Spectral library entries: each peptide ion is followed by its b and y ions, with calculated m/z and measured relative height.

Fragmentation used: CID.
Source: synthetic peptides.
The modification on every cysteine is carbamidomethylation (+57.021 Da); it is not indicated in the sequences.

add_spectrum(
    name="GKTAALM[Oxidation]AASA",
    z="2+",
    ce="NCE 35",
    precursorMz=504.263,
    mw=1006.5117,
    ions=[(177.087,26.0,"y(2)"),(186.124,9.0,"b(2)"),(215.126,1.0,"b(5)^2"),(248.124,4.0,"y(3)"),(271.668,1.0,"b(6)^2"),(287.171,1.0,"b(3)"),(319.161,11.0,"y(4)"),(345.186,1.0,"b(7)^2"),(358.208,15.0,"b(4)"),(380.705,2.0,"b(8)^2"),(416.223,24.0,"b(9)^2"),(429.246,29.0,"b(5)"),(459.739,100.0,"b(10)^2"),(466.197,92.0,"y(5)"),(475.752,3.0,"y(10)^2"),(542.330,89.0,"b(6)"),(579.281,27.0,"y(6)"),(650.318,15.0,"y(7)"),(689.365,36.0,"b(7)"),(721.355,3.0,"y(8)"),(760.402,14.0,"b(8)"),(822.403,14.0,"y(9)"),(831.439,100.0,"b(9)"),(918.471,5.0,"b(10)")]
)

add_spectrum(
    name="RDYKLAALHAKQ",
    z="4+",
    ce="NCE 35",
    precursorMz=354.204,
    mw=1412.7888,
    ions=[(147.076,1.0,"y(1)"),(242.137,1.0,"y(4)^2"),(272.135,30.0,"b(2)"),(273.489,1.0,"b(7)^3"),(284.508,2.0,"y(8)^3"),(334.198,1.0,"y(6)^2"),(338.692,2.0,"b(5)^2"),(346.208,2.0,"y(3)"),(369.716,6.0,"y(7)^2"),(381.561,100.0,"y(10)^3"),(423.247,3.0,"b(11)^3"),(426.259,10.0,"y(8)^2"),(435.199,2.0,"b(3)"),(466.272,2.0,"b(8)^2"),(483.267,2.0,"y(4)"),(490.306,1.0,"y(9)^2"),(563.294,1.0,"b(4)")]
)

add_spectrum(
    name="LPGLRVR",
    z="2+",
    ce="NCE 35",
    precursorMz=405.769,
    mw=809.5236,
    ions=[(175.119,11.0,"y(1)"),(211.144,3.0,"b(2)"),(268.166,2.0,"b(3)"),(272.190,1.0,"y(4)^2"),(274.187,4.0,"y(2)"),(300.701,18.0,"y(5)^2"),(349.227,100.0,"y(6)^2"),(430.288,1.0,"y(3)"),(537.351,5.0,"b(5)"),(543.373,2.0,"y(4)"),(600.394,13.0,"y(5)"),(636.419,11.0,"b(6)"),(697.447,5.0,"y(6)")]
)

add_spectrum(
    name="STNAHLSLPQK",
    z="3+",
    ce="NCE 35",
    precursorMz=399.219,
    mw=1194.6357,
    ions=[(189.087,20.6,"b(2)"),(256.117,1.5,"b(5)^2"),(312.659,1.5,"b(6)^2"),(343.216,8.8,"y(6)^2"),(356.175,1.5,"b(7)^2"),(372.224,13.2,"y(3)"),(374.167,4.4,"b(4)"),(411.745,10.3,"y(7)^2"),(412.717,2.9,"b(8)^2"),(447.264,19.1,"y(8)^2"),(485.308,4.4,"y(4)"),(504.285,100.0,"y(9)^2"),(511.226,2.9,"b(5)"),(525.272,1.5,"b(10)^2"),(554.809,20.6,"y(10)^2"),(572.340,10.3,"y(5)"),(685.424,4.4,"y(6)")]
)

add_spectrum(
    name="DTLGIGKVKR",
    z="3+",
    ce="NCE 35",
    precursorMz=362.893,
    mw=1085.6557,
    ions=[(175.119,3.0,"y(1)"),(217.082,15.0,"b(2)"),(294.203,13.0,"y(5)^2"),(303.214,1.0,"y(2)"),(350.745,14.0,"y(6)^2"),(379.256,100.0,"y(7)^2"),(387.187,1.0,"b(4)"),(402.282,3.0,"y(3)"),(435.798,44.0,"y(8)^2"),(486.322,4.0,"y(9)^2"),(587.399,3.0,"y(5)")]
)

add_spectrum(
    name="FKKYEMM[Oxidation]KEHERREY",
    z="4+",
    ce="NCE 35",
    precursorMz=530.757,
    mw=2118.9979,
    ions=[(276.171,4.9,"b(2)"),(312.167,6.2,"y(4)^2"),(376.688,1.2,"y(5)^2"),(445.217,6.2,"y(6)^2"),(475.552,16.1,"y(10)^3"),(551.775,3.7,"b(8)^2"),(551.934,2.5,"b(12)^3"),(572.920,8.6,"y(12)^3"),(573.786,8.6,"y(8)^2"),(603.968,2.5,"b(13)^3"),(616.296,100.0,"b(9)^2"),(647.304,4.9,"y(9)^2"),(658.317,19.8,"y(14)^3"),(696.372,3.7,"b(5)"),(712.824,3.7,"y(10)^2"),(749.347,2.5,"b(11)^2"),(777.345,2.5,"y(11)^2"),(827.412,7.4,"b(6)"),(858.877,9.9,"y(12)^2")]
)

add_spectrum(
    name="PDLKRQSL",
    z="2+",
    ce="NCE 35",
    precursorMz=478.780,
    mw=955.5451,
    ions=[(219.134,25.0,"y(2)"),(252.150,2.2,"y(4)^2"),(305.687,1.1,"b(5)^2"),(316.198,1.1,"y(5)^2"),(326.171,1.1,"b(3)"),(347.193,18.5,"y(3)"),(369.716,20.7,"b(6)^2"),(372.740,2.2,"y(6)^2"),(413.233,84.8,"b(7)^2"),(454.266,2.2,"b(4)"),(610.367,100.0,"b(5)"),(738.426,32.6,"b(6)"),(825.458,2.2,"b(7)")]
)

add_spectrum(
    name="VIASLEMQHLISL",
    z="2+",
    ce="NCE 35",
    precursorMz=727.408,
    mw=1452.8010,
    ions=[(219.134,13.0,"y(2)"),(284.197,1.0,"b(3)"),(332.218,2.0,"y(3)"),(371.229,1.0,"b(4)"),(484.313,3.0,"b(5)"),(485.755,2.0,"y(8)^2"),(505.260,11.0,"b(9)^2"),(542.297,2.0,"y(9)^2"),(561.802,49.0,"b(10)^2"),(582.361,6.0,"y(5)"),(585.813,3.0,"y(10)^2"),(613.356,4.0,"b(6)"),(618.344,100.0,"b(11)^2"),(621.332,10.0,"y(11)^2"),(661.860,63.0,"b(12)^2"),(677.874,4.0,"y(12)^2"),(710.420,11.0,"y(6)"),(744.396,2.0,"b(7)"),(841.460,4.0,"y(7)"),(872.455,3.0,"b(8)"),(970.503,5.0,"y(8)"),(1009.514,7.0,"b(9)"),(1083.587,2.0,"y(9)"),(1122.598,37.0,"b(10)"),(1170.619,3.0,"y(10)"),(1235.682,93.0,"b(11)"),(1241.656,2.0,"y(11)"),(1322.714,2.0,"b(12)")]
)

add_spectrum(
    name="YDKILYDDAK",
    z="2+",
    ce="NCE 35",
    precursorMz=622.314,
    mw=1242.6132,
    ions=[(218.150,21.4,"y(2)"),(279.098,2.9,"b(2)"),(333.177,11.4,"y(3)"),(407.193,22.9,"b(3)"),(448.204,15.7,"y(4)"),(483.269,75.7,"y(8)^2"),(520.277,55.7,"b(4)"),(540.782,22.9,"y(9)^2"),(549.261,2.9,"b(9)^2"),(611.267,30.0,"y(5)"),(633.361,12.9,"b(5)"),(724.351,100.0,"y(6)"),(796.424,8.6,"b(6)"),(837.435,75.7,"y(7)"),(911.451,18.6,"b(7)"),(965.530,18.6,"y(8)"),(1026.478,62.8,"b(8)"),(1080.557,4.3,"y(9)"),(1097.515,8.6,"b(9)")]
)

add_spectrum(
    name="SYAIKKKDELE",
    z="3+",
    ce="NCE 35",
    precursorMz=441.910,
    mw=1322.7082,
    ions=[(148.060,5.0,"y(1)"),(251.103,9.0,"b(2)"),(322.140,2.0,"b(3)"),(381.206,1.0,"y(6)^2"),(410.258,1.0,"b(7)^2"),(445.253,1.0,"y(7)^2"),(467.771,2.0,"b(8)^2"),(501.795,6.0,"y(8)^2"),(505.214,2.0,"y(4)"),(532.293,4.0,"b(9)^2"),(537.314,100.0,"y(9)^2"),(563.319,2.0,"b(5)"),(588.835,30.0,"b(10)^2"),(618.845,7.0,"y(10)^2"),(761.404,1.0,"y(6)")]
)